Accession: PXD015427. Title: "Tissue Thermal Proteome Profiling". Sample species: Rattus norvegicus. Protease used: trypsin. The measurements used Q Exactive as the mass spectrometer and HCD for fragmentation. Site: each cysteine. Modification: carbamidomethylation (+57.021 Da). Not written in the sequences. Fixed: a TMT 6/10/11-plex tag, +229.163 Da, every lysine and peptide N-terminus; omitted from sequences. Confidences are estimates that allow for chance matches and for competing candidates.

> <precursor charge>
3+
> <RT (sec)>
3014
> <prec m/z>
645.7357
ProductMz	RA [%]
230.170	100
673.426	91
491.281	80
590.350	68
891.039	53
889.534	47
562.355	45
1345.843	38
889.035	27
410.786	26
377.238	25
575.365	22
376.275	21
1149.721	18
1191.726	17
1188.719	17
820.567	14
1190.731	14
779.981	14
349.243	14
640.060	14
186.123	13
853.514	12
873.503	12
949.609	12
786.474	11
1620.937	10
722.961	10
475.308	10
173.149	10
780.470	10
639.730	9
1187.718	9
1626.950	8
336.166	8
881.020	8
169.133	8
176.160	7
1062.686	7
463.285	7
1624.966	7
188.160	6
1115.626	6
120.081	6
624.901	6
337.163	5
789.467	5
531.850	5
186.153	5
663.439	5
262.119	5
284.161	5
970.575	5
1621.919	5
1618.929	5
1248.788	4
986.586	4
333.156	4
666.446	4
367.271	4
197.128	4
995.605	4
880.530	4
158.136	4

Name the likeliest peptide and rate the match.
FNVPVSLESKK
How sure: very strong, 99%

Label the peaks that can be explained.
imm. F at 120.081 | internal VP-28 at 169.133 | internal VP at 197.128 | tag ion at 230.170 | internal PVS at 284.161 | a1 at 349.243 | y2^2 at 367.271 | y1 at 376.275 | b1 at 377.238 | y3^2 at 410.786 | a2 at 463.285 | y4^2 at 475.308 | b2 at 491.281 | y5^2 at 531.850 | a3 at 562.355 | y6^2 at 575.365 | b3 at 590.350 | y7^2 at 624.901 | precursor-18^3 at 639.730 | precursor-17^3 at 640.060 | y8^2 at 673.426 | y9^2 at 722.961 | y10^2 at 779.981 | b10^2 at 780.470 | b5 at 786.474 | y3 at 820.567 | b6 at 873.503 | y4 at 949.609 | b7 at 986.586 | y5 at 1062.686 | b8 at 1115.626 | y6 at 1149.721 | y7 at 1248.788 | y8 at 1345.843

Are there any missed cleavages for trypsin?
Missed cleavage count: 1; located after K10.

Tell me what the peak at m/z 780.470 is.
That's b10^2 at m/z 780.470, in other words the first 10 residues (FNVPVSLESK), charge 2+.